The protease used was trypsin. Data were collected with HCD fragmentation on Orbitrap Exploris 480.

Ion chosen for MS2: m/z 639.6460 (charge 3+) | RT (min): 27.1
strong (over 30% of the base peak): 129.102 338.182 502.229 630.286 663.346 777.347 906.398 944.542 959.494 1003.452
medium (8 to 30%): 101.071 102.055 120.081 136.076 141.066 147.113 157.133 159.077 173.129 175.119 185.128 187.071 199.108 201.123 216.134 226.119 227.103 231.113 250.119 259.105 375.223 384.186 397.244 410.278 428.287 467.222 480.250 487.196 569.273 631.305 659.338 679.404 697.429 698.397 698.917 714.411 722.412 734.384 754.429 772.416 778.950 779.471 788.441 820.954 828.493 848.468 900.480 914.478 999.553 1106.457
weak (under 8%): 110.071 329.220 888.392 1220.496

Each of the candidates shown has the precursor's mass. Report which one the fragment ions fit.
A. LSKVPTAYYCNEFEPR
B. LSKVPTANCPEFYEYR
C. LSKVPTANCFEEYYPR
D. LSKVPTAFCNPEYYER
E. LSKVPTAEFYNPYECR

B, i.e. LSKVPTANCPEFYEYR. Matched b and y ions per candidate: 6 for A, 15 for B, 10 for C, 8 for D and 6 for E.

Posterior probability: 0.99
Explained peaks: immonium E at 102.055; immonium F at 120.081; immonium Y at 136.076; a2 at 173.129; y1 at 175.119; int(PT) at 199.108; b2 at 201.123; int(SK) at 216.134; int(PE) at 227.103; b3 at 329.220; y2 at 338.182; int(PTAN) at 384.186; b4-H2O at 410.278; b4 at 428.287; y3 at 467.222; int(PTANC) at 487.196; y7++ at 502.229; y4 at 630.286; b7-H2O at 679.404; b7 at 697.429; y5 at 777.347; y6-H2O at 888.392; y6 at 906.398; b9 at 914.478; y7 at 1003.452; y8 at 1106.457; y9 at 1220.496